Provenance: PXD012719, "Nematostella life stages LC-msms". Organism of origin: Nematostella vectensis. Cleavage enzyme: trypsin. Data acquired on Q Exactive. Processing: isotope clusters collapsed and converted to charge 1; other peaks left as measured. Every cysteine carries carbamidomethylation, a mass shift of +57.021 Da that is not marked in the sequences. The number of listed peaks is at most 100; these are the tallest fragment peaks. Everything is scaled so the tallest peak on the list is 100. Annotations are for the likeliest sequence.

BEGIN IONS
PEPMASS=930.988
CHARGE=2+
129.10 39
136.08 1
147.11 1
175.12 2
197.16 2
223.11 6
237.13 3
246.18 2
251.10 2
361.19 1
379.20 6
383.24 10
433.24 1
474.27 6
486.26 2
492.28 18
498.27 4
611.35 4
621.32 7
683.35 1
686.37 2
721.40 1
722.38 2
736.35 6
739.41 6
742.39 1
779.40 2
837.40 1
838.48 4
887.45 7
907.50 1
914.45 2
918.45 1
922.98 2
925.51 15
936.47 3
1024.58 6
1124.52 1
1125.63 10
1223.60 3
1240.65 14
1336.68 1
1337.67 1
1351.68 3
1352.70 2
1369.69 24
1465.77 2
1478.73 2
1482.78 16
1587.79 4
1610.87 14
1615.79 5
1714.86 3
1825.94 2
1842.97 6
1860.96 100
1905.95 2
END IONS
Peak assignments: 129.10 is y1-H2O; 136.08 is imm(Y); 147.11 is y1; 223.11 is a2; 237.13 is int. HV; 246.18 is y2; 251.10 is b2; 361.19 is b3-H2O; 379.20 is b3; 383.24 is y3; 474.27 is b4-H2O; 486.26 is int. KIED; 492.28 is b4; 498.27 is y4; 611.35 is y5; 621.32 is b5; 721.40 is y6-H2O; 722.38 is y6-NH3; 736.35 is b6; 739.41 is y6; 837.40 is b7; 838.48 is y7; 907.50 is y8-H2O; 918.45 is b8-H2O; 925.51 is y8; 936.47 is b8; 1024.58 is y9; 1125.63 is y10; 1240.65 is y11; 1351.68 is y12-H2O; 1369.69 is y12; 1478.73 is b13; 1482.78 is y13; 1587.79 is a14; 1610.87 is y14; 1615.79 is b14; 1714.86 is b15; 1860.96 is prec
Call: SYKIEDTVSVQLDHVK (prob. 0.99)
Mods: none
Molecular formula: C82H133N21O28
Calculated monoisotopic mass: 1859.9629 Da
Matched intensity: 89%
Cleavages seen: 14 of 15
From protein: Lysosome-associated membrane glycoprotein 5 (NEMVEDRAFT_v1g232242, A7RTH6)
Measured neutral mass: 1859.961 Da
Order not fixed by the main ion series: S1-Y2